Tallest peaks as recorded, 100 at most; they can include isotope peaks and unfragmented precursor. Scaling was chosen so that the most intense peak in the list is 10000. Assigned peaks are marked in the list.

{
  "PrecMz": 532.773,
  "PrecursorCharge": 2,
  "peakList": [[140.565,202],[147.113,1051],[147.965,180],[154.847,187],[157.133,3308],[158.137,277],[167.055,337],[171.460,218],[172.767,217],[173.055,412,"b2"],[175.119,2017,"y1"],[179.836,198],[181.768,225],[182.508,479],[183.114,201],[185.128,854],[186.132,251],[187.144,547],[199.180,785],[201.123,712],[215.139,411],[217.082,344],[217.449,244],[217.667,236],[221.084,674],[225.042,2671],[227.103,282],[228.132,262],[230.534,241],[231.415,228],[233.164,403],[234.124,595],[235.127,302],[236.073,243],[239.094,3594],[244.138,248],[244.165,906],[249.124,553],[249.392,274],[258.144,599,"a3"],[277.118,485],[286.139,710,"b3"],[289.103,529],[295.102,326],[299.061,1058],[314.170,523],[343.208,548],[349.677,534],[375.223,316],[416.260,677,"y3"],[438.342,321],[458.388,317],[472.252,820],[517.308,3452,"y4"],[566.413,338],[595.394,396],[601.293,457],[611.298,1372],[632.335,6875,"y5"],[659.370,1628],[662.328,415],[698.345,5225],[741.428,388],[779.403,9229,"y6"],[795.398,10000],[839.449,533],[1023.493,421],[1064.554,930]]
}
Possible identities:
1. DGLFDTIQR - 99%
Modifications: none; Molecular formula: C46H73N13O16; Theoretical neutral mass: 1063.5298 Da; Explained intensity: 32%; Protein: Ubiquitin carboxyl-terminal hydrolase 9X (Usp9x, P70398); Location: 2367-2375; Protein's organism: Mus musculus; Measured neutral mass: 1063.531 Da; Order not fixed by the main ion series: D1-G2, I7-Q8

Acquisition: The sample was obtained from Mus musculus. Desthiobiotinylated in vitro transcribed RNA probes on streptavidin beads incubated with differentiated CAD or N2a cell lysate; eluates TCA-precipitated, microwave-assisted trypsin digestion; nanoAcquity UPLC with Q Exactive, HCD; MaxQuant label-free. Sample conditions: material: RNA pull-down eluate from differentiated neuronal cell lysate; extract: desthiobiotinylated RNA affinity purification. The peptides come from proteins digested with trypsin. Instrument: Q Exactive HF. Processing: isotope clusters collapsed and converted to charge 1; other peaks left as measured.